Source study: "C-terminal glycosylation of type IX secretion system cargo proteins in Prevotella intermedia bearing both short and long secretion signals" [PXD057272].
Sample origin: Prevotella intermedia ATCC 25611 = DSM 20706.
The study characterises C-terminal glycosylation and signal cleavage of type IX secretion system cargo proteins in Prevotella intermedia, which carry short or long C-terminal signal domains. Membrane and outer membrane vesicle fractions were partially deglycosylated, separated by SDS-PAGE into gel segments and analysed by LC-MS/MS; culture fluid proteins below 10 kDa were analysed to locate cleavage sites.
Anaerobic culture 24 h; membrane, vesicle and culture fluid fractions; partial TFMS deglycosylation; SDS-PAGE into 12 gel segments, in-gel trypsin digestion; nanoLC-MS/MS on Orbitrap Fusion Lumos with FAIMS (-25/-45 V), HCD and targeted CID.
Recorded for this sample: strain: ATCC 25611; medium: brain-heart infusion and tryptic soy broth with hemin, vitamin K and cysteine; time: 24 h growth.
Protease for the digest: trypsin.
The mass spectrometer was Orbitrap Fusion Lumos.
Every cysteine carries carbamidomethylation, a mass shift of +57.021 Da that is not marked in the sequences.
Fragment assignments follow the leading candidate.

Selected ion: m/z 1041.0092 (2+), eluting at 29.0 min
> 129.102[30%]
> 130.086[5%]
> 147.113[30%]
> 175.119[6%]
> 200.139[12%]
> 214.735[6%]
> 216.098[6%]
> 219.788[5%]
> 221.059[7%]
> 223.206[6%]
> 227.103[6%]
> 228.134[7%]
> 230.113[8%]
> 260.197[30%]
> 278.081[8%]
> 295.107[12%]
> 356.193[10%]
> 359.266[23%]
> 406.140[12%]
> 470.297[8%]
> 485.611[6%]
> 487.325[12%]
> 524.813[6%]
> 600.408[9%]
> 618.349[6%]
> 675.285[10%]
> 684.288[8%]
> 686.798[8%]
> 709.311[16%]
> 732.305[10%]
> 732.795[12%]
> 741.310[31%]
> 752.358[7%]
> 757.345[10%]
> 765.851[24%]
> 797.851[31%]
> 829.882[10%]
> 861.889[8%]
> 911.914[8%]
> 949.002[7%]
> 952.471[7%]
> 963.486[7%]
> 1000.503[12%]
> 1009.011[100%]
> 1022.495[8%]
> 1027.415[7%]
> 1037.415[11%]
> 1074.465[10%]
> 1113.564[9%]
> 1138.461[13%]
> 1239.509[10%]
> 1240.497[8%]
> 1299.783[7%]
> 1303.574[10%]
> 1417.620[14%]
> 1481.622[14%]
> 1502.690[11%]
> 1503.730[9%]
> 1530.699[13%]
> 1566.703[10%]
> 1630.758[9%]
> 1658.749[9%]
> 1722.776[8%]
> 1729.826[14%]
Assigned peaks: 1009.011 (parent-CH4SO++), 741.310 (b14++), 797.851 (b15++), 147.113 (y1+), 260.197 (y2+), 129.102 (y1-H2O+), 359.266 (y3+), 1417.620 (b14-CH4SO+), 1481.622 (b14+), 1138.461 (b11+), 1530.699 (b15-CH4SO+), 406.140 (b4+), 487.325 (y4+), 732.795 (b14-NH3++), 1037.415 (b10+), 1239.509 (b12+), 1074.465 (b11-CH4SO+), 675.285 (b13-H2O++), 732.305 (b14-H2O++), 1303.574 (b13-CH4SO+), 356.193 (int(QNL)), 600.408 (y5+), 1658.749 (b16-CH4SO+), 684.288 (b13++), 470.297 (y4-NH3+), 278.081 (b3+), 861.889 (b16++), 221.059 (b2+), 1299.783 (y11+), 130.086 (y1-NH3+)
Rank 1: M(+31.99)GGQM(+15.99)GGDRVTTQNLQVLK 0.85; alternatively another sequence or form 0.15
Mods: dioxidation on M1 and oxidation on M5 | Elemental formula: C83H145N27O31S2 | Theoretical neutral mass: 2080.0041 Da | Bonds covered: 13 of 18